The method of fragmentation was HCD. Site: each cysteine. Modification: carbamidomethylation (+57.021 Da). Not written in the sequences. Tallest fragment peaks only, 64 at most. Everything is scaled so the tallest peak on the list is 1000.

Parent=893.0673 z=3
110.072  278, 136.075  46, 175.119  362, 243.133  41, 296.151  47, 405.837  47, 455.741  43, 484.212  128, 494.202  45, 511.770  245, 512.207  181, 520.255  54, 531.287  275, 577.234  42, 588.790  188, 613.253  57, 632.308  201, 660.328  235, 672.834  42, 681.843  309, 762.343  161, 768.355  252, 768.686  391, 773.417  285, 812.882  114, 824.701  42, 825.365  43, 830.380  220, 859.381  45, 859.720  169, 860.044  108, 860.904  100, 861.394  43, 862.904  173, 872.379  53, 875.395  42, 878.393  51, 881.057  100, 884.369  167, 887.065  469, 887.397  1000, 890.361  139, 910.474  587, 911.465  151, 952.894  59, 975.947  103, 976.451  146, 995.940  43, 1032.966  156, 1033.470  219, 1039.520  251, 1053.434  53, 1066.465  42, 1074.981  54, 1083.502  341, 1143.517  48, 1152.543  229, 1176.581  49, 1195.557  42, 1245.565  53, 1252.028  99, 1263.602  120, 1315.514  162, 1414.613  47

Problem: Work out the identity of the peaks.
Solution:
mz,ion
175.119,y1 +R
531.287,y5
660.328,y6 +E
773.417,y7 +L
910.474,y8 +H
455.741,y8(2+)
1039.520,y9 +E
520.255,y9(2+)
1176.581,y10 +H
588.790,y10(2+)
1263.602,y11 +S
632.308,y11(2+)
681.843,y12(2+) +V
812.882,y14(2+) +FD
975.947,y16(2+) +YY
1032.966,y17(2+) +N
1083.502,y18(2+) +T
859.381,y22(3+)
512.207,b5
613.253,b6 +T
890.361,b8 +NY
1053.434,b9 +Y
1315.514,b11 +FD
1414.613,b12 +V
884.369,b15(2+) +SHE
952.894,b16(2+) +H
1252.028,b22(2+)
672.834,y12-H2O(2+)
1074.981,y18-NH3(2+)
1143.517,y19-NH3(2+)
494.202,b5-H2O
484.212,a5
887.065,parent-H2O(3+)
887.397,parent-NH3(3+)
243.133,internal LE
110.072,imm H
136.075,imm Y
976.451,y16(2+)+i
1033.470,y17(2+)+i

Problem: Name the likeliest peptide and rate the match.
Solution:
1. TSGEHTNYYFDVSHEHLEGALDR: very high, 99%